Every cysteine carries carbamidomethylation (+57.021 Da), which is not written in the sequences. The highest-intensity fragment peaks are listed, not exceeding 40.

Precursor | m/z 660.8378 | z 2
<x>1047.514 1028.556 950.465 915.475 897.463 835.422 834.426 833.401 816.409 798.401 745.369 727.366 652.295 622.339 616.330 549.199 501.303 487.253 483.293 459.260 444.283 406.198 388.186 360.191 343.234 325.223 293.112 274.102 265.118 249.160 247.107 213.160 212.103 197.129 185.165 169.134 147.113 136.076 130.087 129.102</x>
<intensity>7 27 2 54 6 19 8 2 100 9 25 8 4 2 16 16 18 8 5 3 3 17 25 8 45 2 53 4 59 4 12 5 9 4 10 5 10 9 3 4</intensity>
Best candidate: EYLVAEDGTPVK (confidence 0.99)
Modified residues: none
Calculated mass: 1319.6609 Da
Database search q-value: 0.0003
Taxon: Sordaria macrospora
Neutral mass: 1319.661 Da
Residues the ladder does not order: E1-Y2, P10-V11
Explained peaks:
  129.10 y1-18
  130.09 y1-17
  136.08 imm(Y)
  147.11 y1
  169.13 internal-PV-28
  185.17 internal-LV-28
  197.13 internal-PV
  213.16 internal-LV
  265.12 a2
  274.10 internal-DGT
  293.11 b2
  325.22 y3-18
  343.23 y3
  388.19 b3-18
  406.20 b3
  444.28 y4
  483.29 y5-18
  487.25 b4-18
  501.30 y5
  616.33 y6
  727.37 y7-18
  745.37 y7
  798.40 y8-18
  816.41 y8
  897.46 y9-18
  915.48 y9
  1028.56 y10

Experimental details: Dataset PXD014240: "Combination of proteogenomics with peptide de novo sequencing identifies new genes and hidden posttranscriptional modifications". Biological source: Sordaria macrospora. Experimental condition: strain: R19027 (wild type); genotype: wild type; genome: PRJNA391581; material: mycelium; time: 7 days; medium: BMM liquid medium; method: trypsin digestion, pH 8. Proteins were proteolysed with trypsin.